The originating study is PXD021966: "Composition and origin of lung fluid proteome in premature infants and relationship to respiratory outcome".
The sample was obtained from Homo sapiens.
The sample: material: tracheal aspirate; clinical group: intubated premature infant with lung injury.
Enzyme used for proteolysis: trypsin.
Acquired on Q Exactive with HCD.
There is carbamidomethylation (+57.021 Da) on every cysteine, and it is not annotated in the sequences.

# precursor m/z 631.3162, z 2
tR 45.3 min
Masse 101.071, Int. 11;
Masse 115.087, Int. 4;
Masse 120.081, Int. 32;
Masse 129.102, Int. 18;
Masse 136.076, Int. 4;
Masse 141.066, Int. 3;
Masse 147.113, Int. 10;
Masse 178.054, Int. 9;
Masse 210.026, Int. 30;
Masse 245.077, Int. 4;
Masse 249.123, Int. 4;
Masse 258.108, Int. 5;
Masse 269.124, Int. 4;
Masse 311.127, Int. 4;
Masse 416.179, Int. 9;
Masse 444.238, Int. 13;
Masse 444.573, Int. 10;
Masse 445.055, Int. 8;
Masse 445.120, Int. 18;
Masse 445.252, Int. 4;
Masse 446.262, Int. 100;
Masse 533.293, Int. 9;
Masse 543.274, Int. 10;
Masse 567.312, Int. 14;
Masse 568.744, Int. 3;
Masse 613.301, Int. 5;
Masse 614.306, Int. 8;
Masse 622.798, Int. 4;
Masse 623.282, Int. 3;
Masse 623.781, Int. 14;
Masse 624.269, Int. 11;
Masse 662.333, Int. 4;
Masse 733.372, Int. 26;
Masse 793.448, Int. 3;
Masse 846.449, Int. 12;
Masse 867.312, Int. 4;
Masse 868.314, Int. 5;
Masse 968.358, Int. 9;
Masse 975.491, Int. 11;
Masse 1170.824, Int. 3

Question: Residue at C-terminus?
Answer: Lysine, K.

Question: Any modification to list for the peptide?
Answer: No.

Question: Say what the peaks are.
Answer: [(147.11, "y1"), (533.29, "y5"), (662.33, "y6"), (733.37, "y7"), (846.45, "y8"), (975.49, "y9"), (416.18, "b4"), (129.10, "y1-H2O"), (543.27, "y10-H2O^2"), (141.07, "b2-H2O"), (269.12, "b3-H2O"), (622.80, "parent-NH3^2"), (258.11, "int(AEG)"), (101.07, "Imm-Q")]

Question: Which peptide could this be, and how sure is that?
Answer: GTQEIAEGLSEK
Chance of being right: 0.99

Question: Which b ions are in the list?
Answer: b4.